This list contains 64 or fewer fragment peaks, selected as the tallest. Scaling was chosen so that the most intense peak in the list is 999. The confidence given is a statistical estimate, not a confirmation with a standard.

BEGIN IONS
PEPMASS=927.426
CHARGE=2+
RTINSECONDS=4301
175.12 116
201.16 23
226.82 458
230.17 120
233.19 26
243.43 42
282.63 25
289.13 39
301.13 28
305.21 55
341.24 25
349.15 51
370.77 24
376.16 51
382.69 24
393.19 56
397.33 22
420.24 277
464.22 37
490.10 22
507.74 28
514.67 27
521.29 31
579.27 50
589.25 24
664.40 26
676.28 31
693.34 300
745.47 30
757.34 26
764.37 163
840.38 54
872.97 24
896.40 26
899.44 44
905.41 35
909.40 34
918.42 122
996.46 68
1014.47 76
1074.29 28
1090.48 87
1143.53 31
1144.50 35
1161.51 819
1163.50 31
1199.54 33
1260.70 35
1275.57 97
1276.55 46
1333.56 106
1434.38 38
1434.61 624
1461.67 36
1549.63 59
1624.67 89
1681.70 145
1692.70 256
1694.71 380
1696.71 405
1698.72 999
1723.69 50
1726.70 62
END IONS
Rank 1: (+304.21)-DTGDAYSFNWSMR (confidence 99%)
Modifications: a TMTpro tag on the N-terminus; Monoisotopic mass: 1852.8375 Da; Explained intensity: 48%; Bonds covered: 9 of 12; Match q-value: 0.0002; Neutral mass: 1852.837 Da; Residues the ladder does not order: Y6-S7, F8-N9, S11-M12
Fragment matches: y1 +R (175.12), y3 +SM (393.19), y4 +W (579.27), y6 +FN (840.38), y8 +YS (1090.48), y9 +A (1161.51), y10 +D (1276.55), y11 +G (1333.56), y12 +T (1434.61), b1 +(+304.21)-D (420.24), b2 +T (521.29), b4 +GD (693.34), b5 +A (764.37), b7 +YS (1014.47), b9 +FN (1275.57), b10 +W (1461.67), y2-NH3 (289.13), y3-NH3 (376.16), y5-NH3 (676.28), y7-H2O (909.40), y9-NH3 (1144.50), b7-H2O (996.46), b8-H2O (1143.53), prec-H2O^2 (918.42), int NW (301.13), int SFN (349.15), cleaved tag (305.21)

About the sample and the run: Digestion enzyme: trypsin. Recorded on Orbitrap Fusion Lumos.